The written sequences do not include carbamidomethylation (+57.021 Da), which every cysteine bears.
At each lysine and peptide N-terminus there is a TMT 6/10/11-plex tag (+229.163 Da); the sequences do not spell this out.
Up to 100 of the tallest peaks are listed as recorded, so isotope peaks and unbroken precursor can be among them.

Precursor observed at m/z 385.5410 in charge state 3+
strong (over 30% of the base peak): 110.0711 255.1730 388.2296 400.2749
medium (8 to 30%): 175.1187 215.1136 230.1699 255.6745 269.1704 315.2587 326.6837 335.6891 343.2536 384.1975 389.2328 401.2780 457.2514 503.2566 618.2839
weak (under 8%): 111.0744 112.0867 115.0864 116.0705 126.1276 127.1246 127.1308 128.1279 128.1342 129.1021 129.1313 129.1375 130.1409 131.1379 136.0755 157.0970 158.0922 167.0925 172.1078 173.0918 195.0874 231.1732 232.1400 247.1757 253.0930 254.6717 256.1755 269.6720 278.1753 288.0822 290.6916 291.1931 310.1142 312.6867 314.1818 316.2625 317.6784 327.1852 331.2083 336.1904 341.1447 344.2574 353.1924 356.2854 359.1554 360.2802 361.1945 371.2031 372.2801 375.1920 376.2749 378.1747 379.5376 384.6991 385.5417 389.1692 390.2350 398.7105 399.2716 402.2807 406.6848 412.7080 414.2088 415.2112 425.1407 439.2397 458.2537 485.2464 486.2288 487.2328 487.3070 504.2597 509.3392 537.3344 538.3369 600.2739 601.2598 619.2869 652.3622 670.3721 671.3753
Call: IGHDN[+0.9840]GVGR (confidence 99%)
Chemical formula: C45[13C]4H80N15[15N]O16
Calculated mass: 1153.6043 Da
Intensity explained: 76%
From protein: Argininosuccinate synthase (CTHT_0016030, G0S254)
Peak identities:
m/z 110.07: imm. H
m/z 111.07: imm. H isotope
m/z 112.09: imm. R-NH3
m/z 126.13: reporter
m/z 127.12: reporter
m/z 127.13: reporter
m/z 128.13: reporter
m/z 128.13: reporter
m/z 129.10: int GV-CO
m/z 129.13: reporter
m/z 129.14: reporter
m/z 130.14: reporter
m/z 131.14: reporter
m/z 157.10: int GV
m/z 158.09: y1-NH3+
m/z 167.09: int GH-CO
m/z 175.12: y1+
m/z 195.09: int GH
m/z 215.11: y2-NH3+
m/z 230.17: whole tag
m/z 231.17: whole tag isotope
m/z 232.14: y2+
m/z 253.09: int HD
m/z 269.17: b3++
m/z 269.67: b3++ isotope
m/z 288.08: int DN[+0.9840]G
m/z 310.11: int GHD
m/z 314.18: y3-NH3+
m/z 315.26: a1+
m/z 316.26: a1+ isotope
m/z 317.68: b4-H2O++
m/z 326.68: b4++
m/z 327.19: b4++ isotope
m/z 331.21: y3+
m/z 343.25: b1+
m/z 344.26: b1+ isotope
m/z 371.20: y4-NH3+
m/z 372.28: a2+
m/z 375.19: b5-H2O++
m/z 378.17: y7++
m/z 379.54: prec-H2O+++
m/z 385.54: prec+++
m/z 388.23: y4+
m/z 389.23: y4+ isotope
m/z 390.24: y4+ 2nd isotope
m/z 400.27: b2+
m/z 401.28: b2+ isotope
m/z 402.28: b2+ 2nd isotope
m/z 406.68: y8++
m/z 412.71: b6++
m/z 425.14: int GHDN[+0.9840]
m/z 486.23: y5-NH3+
m/z 487.23: y5-NH3+ isotope
m/z 503.26: y5+
m/z 504.26: y5+ isotope
m/z 509.34: a3+
m/z 537.33: b3+
m/z 538.34: b3+ isotope
m/z 600.27: y6-H2O+
m/z 601.26: y6-NH3+
m/z 618.28: y6+
m/z 619.29: y6+ isotope
m/z 652.36: b4+

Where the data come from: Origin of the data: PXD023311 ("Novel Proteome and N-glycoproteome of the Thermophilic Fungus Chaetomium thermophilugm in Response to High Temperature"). In terms of species, the sample is from Thermochaetoides thermophila. Sample details: strain: CGMCC 3.17990; material: mycelium; medium: CCM medium; time: 3 days growth; temperature: 30, 50 and 55 °C mixed in one TMT set; fraction: 6. Peptides were generated by digestion with trypsin. These are HCD spectra acquired on Q Exactive Plus.